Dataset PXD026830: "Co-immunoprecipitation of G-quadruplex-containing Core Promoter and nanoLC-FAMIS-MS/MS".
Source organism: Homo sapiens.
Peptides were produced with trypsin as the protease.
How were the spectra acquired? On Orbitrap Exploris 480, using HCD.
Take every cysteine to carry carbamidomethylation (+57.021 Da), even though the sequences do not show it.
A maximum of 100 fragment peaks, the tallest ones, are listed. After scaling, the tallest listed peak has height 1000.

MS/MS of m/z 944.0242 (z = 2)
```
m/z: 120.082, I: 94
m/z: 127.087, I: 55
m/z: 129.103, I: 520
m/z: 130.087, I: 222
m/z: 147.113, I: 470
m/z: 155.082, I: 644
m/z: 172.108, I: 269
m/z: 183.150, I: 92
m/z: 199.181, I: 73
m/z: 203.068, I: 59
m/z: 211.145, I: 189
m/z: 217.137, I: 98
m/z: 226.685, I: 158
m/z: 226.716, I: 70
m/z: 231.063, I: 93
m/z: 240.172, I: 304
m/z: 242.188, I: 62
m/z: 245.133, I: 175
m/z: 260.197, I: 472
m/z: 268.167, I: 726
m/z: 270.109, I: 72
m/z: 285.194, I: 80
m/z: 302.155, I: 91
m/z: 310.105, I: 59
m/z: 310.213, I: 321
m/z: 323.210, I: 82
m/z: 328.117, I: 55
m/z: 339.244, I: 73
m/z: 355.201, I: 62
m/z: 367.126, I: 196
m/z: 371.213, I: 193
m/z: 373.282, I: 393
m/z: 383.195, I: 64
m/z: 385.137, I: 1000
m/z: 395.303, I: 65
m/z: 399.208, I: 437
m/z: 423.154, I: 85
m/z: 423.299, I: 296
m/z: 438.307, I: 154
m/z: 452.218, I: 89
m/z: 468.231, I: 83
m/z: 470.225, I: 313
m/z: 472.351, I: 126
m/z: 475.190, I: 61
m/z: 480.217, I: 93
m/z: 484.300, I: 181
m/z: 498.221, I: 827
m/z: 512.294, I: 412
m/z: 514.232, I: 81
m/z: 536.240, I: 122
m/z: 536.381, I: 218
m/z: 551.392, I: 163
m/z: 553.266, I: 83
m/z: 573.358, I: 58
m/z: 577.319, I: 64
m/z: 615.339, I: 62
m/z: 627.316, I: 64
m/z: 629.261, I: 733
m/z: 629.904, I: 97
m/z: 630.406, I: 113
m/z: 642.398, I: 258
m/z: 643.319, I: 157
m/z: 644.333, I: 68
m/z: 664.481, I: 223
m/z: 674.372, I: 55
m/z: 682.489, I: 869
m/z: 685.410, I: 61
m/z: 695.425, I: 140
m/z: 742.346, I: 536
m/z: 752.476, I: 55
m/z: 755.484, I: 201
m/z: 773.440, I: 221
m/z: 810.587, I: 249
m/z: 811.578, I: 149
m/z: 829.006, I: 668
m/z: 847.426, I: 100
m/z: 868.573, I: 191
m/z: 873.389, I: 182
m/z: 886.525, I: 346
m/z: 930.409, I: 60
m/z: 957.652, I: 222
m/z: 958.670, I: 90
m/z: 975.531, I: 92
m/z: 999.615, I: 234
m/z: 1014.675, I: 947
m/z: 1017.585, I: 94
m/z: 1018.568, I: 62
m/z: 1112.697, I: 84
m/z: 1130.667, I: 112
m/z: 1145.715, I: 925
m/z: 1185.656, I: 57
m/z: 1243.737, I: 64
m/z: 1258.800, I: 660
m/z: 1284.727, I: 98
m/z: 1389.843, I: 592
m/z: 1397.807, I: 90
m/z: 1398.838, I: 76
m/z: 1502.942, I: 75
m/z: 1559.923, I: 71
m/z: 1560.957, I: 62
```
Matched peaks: 120.08 -> Imm-F | 127.09 -> int. PG-CO | 129.10 -> y1-H2O | 130.09 -> y1-NH3 | 147.11 -> y1 | 155.08 -> int. PG | 183.15 -> int. PL-CO | 203.07 -> a2 | 211.15 -> int. PL | 217.14 -> int. LM-CO | 231.06 -> b2 | 242.19 -> y2-H2O | 245.13 -> int. LM | 260.20 -> y2 | 268.17 -> int. PGL | 270.11 -> int. DPG | 302.16 -> int. GLM | 310.11 -> b3-H2O | 310.21 -> int. PLV | 328.12 -> b3 | 367.13 -> b4-H2O | 373.28 -> y3 | 383.20 -> int. DPGL | 385.14 -> b4 | 399.21 -> int. PGLM | 423.30 -> int. PLVL | 438.31 -> int. KPLV | 470.23 -> a5 | 472.35 -> y4 | 498.22 -> b5 | 512.29 -> int. PGLML | 536.38 -> int. PLVLL | 573.36 -> y10^2+ | 629.26 -> b6 | 629.90 -> y11^2+ | 630.41 -> y11^2+ isotope | 682.49 -> y6 | 695.43 -> y12^2+ | 742.35 -> b7 | 810.59 -> y7 | 829.01 -> y15^2+ | 873.39 -> b8 | 886.53 -> y16^2+ | 930.41 -> b9 | 957.65 -> y8 | 1014.68 -> y9 | 1145.72 -> y10 | 1258.80 -> y11 | 1389.84 -> y12
Likeliest peptide: DDPGLMLMGFKPLVLLK [secure, 99%]
Formula: C88H147N19O22S2 | Theoretical neutral mass: 1886.0409 Da | Precursor mass error: -3.8 ppm | Intensity explained: 74% | Backbone bonds with an ion: 15 of 16 | Termini: one end was not made by the enzyme